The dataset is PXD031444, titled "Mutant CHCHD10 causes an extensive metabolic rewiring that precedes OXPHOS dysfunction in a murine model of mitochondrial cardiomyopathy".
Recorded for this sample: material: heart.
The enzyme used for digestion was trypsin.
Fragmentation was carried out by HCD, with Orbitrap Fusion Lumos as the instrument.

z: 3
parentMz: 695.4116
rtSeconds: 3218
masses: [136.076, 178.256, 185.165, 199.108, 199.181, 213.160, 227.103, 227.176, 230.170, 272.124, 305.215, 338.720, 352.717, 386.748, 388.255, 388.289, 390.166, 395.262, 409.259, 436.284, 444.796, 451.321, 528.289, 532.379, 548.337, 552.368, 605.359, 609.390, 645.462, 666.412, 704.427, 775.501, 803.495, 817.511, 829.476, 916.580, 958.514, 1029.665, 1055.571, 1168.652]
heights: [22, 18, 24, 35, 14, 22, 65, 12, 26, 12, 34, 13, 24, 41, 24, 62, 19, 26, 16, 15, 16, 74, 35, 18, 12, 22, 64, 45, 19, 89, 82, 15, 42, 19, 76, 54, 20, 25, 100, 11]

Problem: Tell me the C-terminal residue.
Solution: K = lysine.

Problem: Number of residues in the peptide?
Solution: Length: 14 residues.

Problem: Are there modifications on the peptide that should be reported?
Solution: Yes, it has a TMTpro tag on K4 and a TMTpro tag on K14.

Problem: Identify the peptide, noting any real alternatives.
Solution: {"VGDK[TMTpro]VLLPEYGGTK[TMTpro]": "99%"}

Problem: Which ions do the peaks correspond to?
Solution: {"imm. Y": 136.08, "internal-VL-CO": 185.17, "internal-PE-CO": 199.11, "internal-LL-CO": 199.18, "internal-VL": 213.16, "internal-PE": 227.10, "internal-LL": 227.18, "b3": 272.12, "whole tag": 305.22, "b4^2+": 352.72, "internal-PEY": 390.17, "y1": 451.32, "y7^2+": 528.29, "internal-K[TMTpro]V": 532.38, "internal-DK[TMTpro]": 548.34, "y2": 552.37, "internal-GDK[TMTpro]": 605.36, "y3": 609.39, "internal-K[TMTpro]VL": 645.46, "y4": 666.41, "b4": 704.43, "a5": 775.50, "b5": 803.50, "y5": 829.48, "b6": 916.58, "y6": 958.51, "b7": 1029.67, "y7": 1055.57, "y8": 1168.65}